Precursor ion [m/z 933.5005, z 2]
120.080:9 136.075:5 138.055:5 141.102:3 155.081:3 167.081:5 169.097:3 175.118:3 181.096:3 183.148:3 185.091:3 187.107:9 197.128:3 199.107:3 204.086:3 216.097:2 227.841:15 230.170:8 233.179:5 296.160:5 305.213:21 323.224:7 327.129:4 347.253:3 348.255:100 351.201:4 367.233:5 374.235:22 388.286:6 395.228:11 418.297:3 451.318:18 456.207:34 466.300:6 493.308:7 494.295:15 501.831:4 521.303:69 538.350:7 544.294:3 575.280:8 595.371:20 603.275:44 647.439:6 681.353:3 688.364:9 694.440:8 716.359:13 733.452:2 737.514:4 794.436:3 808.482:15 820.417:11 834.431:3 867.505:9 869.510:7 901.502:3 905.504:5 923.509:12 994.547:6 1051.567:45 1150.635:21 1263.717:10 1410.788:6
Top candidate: (+304.21)-C(+47.98)FIVGADNVGSK(+304.21) (90%)
Modifications: a TMTpro tag on the N-terminus, trioxidation on C1 and a TMTpro tag on K12
Chemical formula: C68[13C]14H134N16[15N]4O26S
Calculated mass: 1864.9850 Da
Mass error: +0.8 ppm
Matched intensity: 43%
Backbone bonds with an ion: 11 of 11
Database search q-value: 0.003
Neutral mass: 1864.986 Da
Identified fragments:
120.080	immonium F
305.213	tag ion
451.318	y1
456.207	b1
538.350	y2
575.280	a2
595.371	y3
603.275	b2
688.364	a3
694.440	y4
716.359	b3
808.482	y5
905.504	y6-H2O
923.509	y6
994.547	y7
1051.567	y8
1150.635	y9
1263.717	y10
1410.788	y11

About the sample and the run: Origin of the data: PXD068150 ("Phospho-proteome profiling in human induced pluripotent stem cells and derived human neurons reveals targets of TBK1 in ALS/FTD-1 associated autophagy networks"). Species: Homo sapiens. Sample details: method: TMTpro 18-plex, Orbitrap HCD MS2. Enzyme: trypsin. The fragmentation method was HCD.